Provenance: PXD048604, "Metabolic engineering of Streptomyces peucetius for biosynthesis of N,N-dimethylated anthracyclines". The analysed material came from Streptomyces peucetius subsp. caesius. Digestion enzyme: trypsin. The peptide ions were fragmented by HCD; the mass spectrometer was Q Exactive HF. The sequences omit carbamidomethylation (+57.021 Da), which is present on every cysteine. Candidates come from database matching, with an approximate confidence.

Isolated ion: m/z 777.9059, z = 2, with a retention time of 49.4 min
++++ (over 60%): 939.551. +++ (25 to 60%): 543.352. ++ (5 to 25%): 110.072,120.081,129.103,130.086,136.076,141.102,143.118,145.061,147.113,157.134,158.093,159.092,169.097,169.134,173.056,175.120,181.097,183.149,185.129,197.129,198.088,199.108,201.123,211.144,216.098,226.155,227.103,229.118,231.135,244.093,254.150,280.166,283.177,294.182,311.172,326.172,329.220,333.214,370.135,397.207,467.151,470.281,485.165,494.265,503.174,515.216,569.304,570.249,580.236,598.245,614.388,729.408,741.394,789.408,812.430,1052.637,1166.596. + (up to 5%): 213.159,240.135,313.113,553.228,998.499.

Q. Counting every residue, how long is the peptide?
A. 16 amino acid residues.

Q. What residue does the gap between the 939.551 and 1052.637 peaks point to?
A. The separation is 113.086, consistent with leucine or isoleucine (L/I) at residue mass 113.084.

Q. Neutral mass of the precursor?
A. 1553.797 Da, the result of (m/z minus 1.00728) times 2.

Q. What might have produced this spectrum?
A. N[Deamidated]GDGGTLPLDAPISVK (0.98)

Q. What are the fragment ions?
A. 129.103 = y1-H2O, 130.086 = y1-NH3, 145.061 = a2, 147.113 = y1, 173.056 = b2, 198.088 = int. GGT-H2O, 216.098 = int. GGT, 326.172 = int. PLD, 333.214 = y3, 397.207 = int. PLDA, 470.281 = y9++, 485.165 = b6-H2O, 494.265 = int. PLDAP, 503.174 = b6, 543.352 = y5, 598.245 = b7-H2O, 614.388 = y6, 939.551 = y9, 1052.637 = y10

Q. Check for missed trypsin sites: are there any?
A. None were missed.

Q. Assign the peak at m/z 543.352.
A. m/z 543.352 = y5; the last 5 residues (PISVK), charge 1+.

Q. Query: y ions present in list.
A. y1, y3, y5, y6, y9 and y10.